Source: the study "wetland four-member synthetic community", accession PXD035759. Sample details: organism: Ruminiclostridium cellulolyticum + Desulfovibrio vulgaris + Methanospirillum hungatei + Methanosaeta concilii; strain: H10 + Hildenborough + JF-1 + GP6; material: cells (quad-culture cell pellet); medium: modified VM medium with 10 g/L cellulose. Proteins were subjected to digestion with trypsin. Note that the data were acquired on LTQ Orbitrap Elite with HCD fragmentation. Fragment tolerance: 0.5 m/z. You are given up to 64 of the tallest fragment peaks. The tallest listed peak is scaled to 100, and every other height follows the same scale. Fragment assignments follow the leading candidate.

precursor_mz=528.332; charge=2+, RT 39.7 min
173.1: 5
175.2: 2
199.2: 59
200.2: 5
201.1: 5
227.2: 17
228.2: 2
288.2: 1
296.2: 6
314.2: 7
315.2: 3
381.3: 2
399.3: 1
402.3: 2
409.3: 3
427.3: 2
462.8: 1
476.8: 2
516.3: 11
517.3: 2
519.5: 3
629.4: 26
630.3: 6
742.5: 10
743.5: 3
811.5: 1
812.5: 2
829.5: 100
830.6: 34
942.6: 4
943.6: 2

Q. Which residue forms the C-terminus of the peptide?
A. R = arginine.

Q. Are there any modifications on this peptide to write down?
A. No.

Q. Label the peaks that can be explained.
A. 175.2 -> y1; 288.2 -> y2; 402.3 -> y3; 516.3 -> y4; 629.4 -> y5; 742.5 -> y6; 829.5 -> y7; 942.6 -> y8; 227.2 -> b2; 314.2 -> b3; 427.3 -> b4; 811.5 -> y7-H2O; 812.5 -> y7-NH3; 296.2 -> b3-H2O; 409.3 -> b4-H2O; 199.2 -> a2; 519.5 -> precursor-H2O(2+); 517.3 -> y4 isotope; 630.3 -> y5 isotope; 743.5 -> y6 isotope; 830.6 -> y7 isotope; 943.6 -> y8 isotope

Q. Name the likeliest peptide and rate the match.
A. LISIINNLR
Assignment confidence: very high

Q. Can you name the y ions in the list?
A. y1, y2, y3, y4, y5, y6, y7 and y8.